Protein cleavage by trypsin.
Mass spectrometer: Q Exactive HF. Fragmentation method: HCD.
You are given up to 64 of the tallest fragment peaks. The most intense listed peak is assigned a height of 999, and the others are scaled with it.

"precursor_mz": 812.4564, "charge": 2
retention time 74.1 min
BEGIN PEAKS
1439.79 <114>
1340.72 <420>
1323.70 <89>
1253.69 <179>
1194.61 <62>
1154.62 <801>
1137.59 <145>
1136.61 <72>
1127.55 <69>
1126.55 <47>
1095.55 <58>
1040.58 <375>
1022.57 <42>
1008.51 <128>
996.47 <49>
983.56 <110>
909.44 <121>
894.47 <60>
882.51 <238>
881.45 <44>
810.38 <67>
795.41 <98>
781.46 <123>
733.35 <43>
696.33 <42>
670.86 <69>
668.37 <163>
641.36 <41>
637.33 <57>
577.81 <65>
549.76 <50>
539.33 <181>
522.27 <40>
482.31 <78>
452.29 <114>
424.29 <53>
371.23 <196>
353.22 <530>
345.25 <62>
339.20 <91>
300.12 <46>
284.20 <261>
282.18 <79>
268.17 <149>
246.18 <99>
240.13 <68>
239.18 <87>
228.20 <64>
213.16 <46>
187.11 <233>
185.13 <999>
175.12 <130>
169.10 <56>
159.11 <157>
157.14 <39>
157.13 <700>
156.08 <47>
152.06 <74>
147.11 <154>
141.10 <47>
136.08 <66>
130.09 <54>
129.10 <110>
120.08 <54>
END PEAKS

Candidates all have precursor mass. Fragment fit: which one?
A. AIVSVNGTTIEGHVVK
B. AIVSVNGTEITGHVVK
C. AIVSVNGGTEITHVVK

A, sequence AIVSVNGTTIEGHVVK. Matching b and y ions: 20 for A, 18 for B and 16 for C.

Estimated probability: 99%
Explained peaks:
129.10  y1-H2O
130.09  y1-NH3
147.11  y1
157.13  a2
159.11  internal VS-CO
169.10  internal VS-H2O
185.13  b2
187.11  internal VS
213.16  internal IV
246.18  y2
284.20  b3
345.25  y3
353.22  b4-H2O
371.23  b4
452.29  b5-H2O
482.31  y4
539.33  y5
577.81  y11^2+
641.36  b7
668.37  y6
670.86  y13^2+
781.46  y7
882.51  y8
983.56  y9
1022.57  y10-H2O
1040.58  y10
1136.61  y11-H2O
1137.59  y11-NH3
1154.62  y11
1253.69  y12
1323.70  y13-NH3
1340.72  y13
1439.79  y14